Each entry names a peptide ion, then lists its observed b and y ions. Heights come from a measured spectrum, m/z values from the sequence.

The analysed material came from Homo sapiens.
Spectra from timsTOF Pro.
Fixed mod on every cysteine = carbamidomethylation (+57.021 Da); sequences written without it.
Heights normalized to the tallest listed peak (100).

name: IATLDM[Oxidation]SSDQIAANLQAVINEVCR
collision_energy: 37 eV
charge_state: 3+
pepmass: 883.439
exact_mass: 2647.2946
mz_values: [286.176, 563.261, 677.304, 785.922, 790.388, 889.456, 950.414, 960.493, 1078.472, 1088.552, 1191.556, 1201.636, 1262.593, 1386.716]
intensity_values: [100, 30, 18, 53, 65, 9, 34, 13, 6, 37, 33, 23, 5, 13]
assignment: ["b3", "y4", "y5", "y14 2+", "y6", "y7", "b9", "y8", "b10", "y9", "b11", "y10", "b12", "y12"]

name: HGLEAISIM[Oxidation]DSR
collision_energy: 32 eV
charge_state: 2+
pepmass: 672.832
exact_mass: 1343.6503
mz_values: [262.151, 308.172, 437.214, 508.251, 524.213, 621.336, 637.297, 708.367, 724.329, 821.452, 837.413, 1037.493, 1207.599]
intensity_values: [71, 90, 98, 94, 95, 53, 17, 19, 63, 43, 39, 100, 83]
assignment: ["y2", "b3", "b4", "b5", "y4", "b6", "y5", "b7", "y6", "b8", "y7", "y9", "y11"]

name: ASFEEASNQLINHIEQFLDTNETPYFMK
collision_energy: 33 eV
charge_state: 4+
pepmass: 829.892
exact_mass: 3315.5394
mz_values: [278.153, 343.173, 425.222, 435.187, 564.230, 565.763, 623.276, 635.267, 685.338, 786.385, 836.342, 906.432, 915.428, 1029.471, 1094.021, 1358.630]
intensity_values: [86, 100, 63, 55, 79, 78, 85, 55, 54, 36, 60, 62, 57, 76, 66, 50]
assignment: ["y2", "y5 2+", "y3", "b4", "b5", "y9 2+", "y10 2+", "b6", "y5", "y6", "b8", "b16 2+", "y7", "y8", "b19 2+", "y11"]

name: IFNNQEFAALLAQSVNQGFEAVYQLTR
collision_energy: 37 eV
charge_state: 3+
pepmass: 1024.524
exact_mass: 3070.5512
mz_values: [389.251, 489.246, 517.309, 617.304, 656.338, 680.373, 713.360, 746.347, 779.441, 806.410, 850.478, 870.439, 893.415, 905.958, 962.500, 964.452, 979.521, 1019.042, 1035.489, 1126.589, 1148.573, 1183.611, 1261.658, 1332.695, 1425.712]
intensity_values: [88, 58, 76, 18, 88, 86, 43, 60, 96, 65, 30, 81, 55, 58, 100, 27, 47, 38, 52, 32, 13, 17, 37, 86, 32]
assignment: ["y3", "b4", "y4", "b5", "y11 2+", "y5", "y12 2+", "b6", "y6", "y14 2+", "y7", "y15 2+", "b7", "y16 2+", "y17 2+", "b8", "y8", "y18 2+", "b9", "y9", "b10", "y10", "b11", "b12", "y12"]

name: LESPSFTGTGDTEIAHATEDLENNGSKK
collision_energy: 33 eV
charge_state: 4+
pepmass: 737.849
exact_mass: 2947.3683
mz_values: [243.134, 330.166, 445.241, 567.275, 647.347, 661.319, 721.847, 762.367, 776.390, 1014.977, 1094.012, 1261.586]
intensity_values: [46, 44, 89, 63, 59, 60, 50, 43, 6, 60, 67, 100]
assignment: ["b2", "b3", "y8 2+", "y10 2+", "y6", "b6", "y13 2+", "b7", "y7", "y19 2+", "y21 2+", "y24 2+"]

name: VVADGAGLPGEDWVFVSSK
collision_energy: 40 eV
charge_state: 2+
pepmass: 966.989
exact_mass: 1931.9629
mz_values: [270.181, 442.230, 513.267, 567.314, 570.288, 683.372, 966.489, 967.488, 1250.605]
intensity_values: [35, 46, 51, 31, 36, 63, 39, 100, 14]
assignment: ["b3", "b5", "b6", "y5", "b7", "b8", "b11", "y8", "y11"]

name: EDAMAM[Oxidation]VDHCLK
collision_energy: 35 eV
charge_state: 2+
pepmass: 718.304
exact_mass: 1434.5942
mz_values: [245.077, 260.197, 316.114, 420.228, 447.154, 518.192, 557.286, 665.227, 672.313, 764.295, 771.382, 918.417, 989.454, 1120.495, 1289.496]
intensity_values: [41, 44, 41, 96, 31, 41, 34, 52, 37, 10, 25, 100, 60, 27, 46]
assignment: ["b2", "y2", "b3", "y3", "b4", "b5", "y4", "b6", "y5", "b7", "y6", "y7", "y8", "y9", "b11"]

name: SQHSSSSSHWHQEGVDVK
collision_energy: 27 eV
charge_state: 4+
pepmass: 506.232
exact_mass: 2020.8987
mz_values: [353.157, 361.208, 549.272, 614.253, 617.802, 646.341, 688.790, 748.350, 753.311, 781.822, 788.317]
intensity_values: [60, 79, 82, 68, 90, 100, 73, 58, 71, 75, 43]
assignment: ["b3", "y3", "y9 2+", "b6", "y10 2+", "y6", "b12 2+", "y13 2+", "b13 2+", "b14 2+", "b8"]